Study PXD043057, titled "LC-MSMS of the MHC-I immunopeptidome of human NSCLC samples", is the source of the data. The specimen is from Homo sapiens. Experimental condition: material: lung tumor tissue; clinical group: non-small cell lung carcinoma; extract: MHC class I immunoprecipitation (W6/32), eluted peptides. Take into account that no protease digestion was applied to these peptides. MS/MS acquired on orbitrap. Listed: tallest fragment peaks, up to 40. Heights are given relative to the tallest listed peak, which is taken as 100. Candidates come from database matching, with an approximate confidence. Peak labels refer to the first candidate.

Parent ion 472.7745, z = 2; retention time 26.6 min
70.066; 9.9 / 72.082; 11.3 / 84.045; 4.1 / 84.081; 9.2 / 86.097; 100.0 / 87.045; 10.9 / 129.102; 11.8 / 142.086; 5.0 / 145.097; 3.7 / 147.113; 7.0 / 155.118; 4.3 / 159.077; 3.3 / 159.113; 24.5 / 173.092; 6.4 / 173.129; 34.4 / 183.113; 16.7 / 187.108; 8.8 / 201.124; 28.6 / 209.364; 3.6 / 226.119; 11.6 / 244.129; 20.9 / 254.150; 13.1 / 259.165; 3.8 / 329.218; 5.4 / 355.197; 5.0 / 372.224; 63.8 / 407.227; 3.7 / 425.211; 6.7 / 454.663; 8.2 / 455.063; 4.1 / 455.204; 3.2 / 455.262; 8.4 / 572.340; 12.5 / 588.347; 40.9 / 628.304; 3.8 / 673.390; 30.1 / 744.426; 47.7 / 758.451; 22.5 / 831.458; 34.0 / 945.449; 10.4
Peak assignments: y1 147.113, y3 372.224, y5 572.340, y6 673.390, y7 744.426, y8 831.458, b2 201.124, y1-H2O 129.102, y4-H2O 455.262, y8-H2O++ 407.227, b2-H2O 183.113, b3-H2O 254.150, b4-H2O 355.197, a2 173.129, int. AT-CO 145.097, int. SA 159.077, int. AT 173.092, int. PQ 226.119, P immonium 70.066, V immonium 72.082, Q-NH3 immonium 84.045, K-NH3 immonium 84.081, L/I immonium 86.097
Peptide: LSATVTPQK (prob. 99%)
PTMs: none
Calculated mass: 943.5338 Da
Share of listed intensity explained: 72%
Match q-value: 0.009
From protein: Regulator of cell cycle RGCC (RGCC, Q9H4X1)
Organism: Homo sapiens
Precursor neutral mass: 943.534 Da